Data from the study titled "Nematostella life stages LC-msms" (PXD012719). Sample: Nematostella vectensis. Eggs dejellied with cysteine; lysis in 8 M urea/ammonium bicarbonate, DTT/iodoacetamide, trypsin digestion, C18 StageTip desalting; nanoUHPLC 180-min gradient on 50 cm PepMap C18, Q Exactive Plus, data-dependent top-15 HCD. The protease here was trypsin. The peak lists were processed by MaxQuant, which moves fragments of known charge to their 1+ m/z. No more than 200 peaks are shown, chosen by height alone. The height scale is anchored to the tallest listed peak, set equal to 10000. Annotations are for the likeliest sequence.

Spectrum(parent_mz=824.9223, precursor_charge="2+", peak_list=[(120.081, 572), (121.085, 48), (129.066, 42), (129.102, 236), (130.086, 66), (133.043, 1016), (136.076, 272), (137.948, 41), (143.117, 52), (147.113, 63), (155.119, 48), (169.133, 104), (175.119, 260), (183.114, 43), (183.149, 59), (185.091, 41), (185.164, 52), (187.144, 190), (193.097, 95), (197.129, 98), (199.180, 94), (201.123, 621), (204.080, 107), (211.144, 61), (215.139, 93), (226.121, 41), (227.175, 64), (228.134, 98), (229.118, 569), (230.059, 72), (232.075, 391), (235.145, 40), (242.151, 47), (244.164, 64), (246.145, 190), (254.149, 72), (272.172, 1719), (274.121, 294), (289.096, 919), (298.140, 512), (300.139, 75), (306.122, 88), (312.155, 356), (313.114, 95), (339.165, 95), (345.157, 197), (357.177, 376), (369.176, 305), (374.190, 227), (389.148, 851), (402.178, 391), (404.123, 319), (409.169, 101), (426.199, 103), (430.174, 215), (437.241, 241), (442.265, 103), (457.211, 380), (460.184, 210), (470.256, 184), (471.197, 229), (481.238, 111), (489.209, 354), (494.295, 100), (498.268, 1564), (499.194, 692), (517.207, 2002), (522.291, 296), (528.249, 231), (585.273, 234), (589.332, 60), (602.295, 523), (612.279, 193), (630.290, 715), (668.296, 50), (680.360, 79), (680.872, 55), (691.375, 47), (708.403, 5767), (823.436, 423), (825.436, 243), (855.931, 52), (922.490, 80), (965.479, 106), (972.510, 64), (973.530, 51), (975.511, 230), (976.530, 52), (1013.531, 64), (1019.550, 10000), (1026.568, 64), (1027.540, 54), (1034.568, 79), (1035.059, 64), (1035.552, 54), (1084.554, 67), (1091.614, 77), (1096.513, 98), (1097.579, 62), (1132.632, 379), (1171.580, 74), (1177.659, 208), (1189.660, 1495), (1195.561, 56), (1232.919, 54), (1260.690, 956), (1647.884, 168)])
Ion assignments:
y1 +R: 175.119
y2 +P: 272.172
y4 +PE: 498.268
y6 +PI: 708.403
y8 +VD: 922.490
y9 +P: 1019.550
y10 +L: 1132.632
y11 +G: 1189.660
y12 +A: 1260.690
b2 +DL: 229.118
b3 +C[Carbamidomethyl]: 389.148
b4 +A: 460.184
b5 +G: 517.207
b6 +L: 630.290
y4-NH3: 481.238
y6-NH3: 691.375
b5-H2O: 499.194
b6-H2O: 612.279
a2: 201.123
a5: 489.209
a6: 602.295
internal-AG: 129.066
internal-PV-CO: 169.133
internal-LP-CO: 183.149
internal-PV: 197.129
internal-C[Carbamidomethyl]A-CO: 204.080
internal-LP: 211.144
internal-C[Carbamidomethyl]A: 232.075
internal-AGL: 242.151
internal-LC[Carbamidomethyl]: 274.121
internal-C[Carbamidomethyl]AG: 289.096
internal-PVD: 312.155
internal-LC[Carbamidomethyl]A: 345.157
internal-LC[Carbamidomethyl]AG: 402.178
internal-PIPE: 437.241
internal-PVDPI: 522.291
immonium C(cam): 133.043
Sequence: DLC[Carbamidomethyl]AGLPVDPIPEPR
Confidence in the match: 99%
Not ruled out: none
Chemical formula: C72H117N19O23S
Calculated monoisotopic mass: 1647.8290 Da
Bonds covered: 10 of 14
Observed mass: 1647.830 Da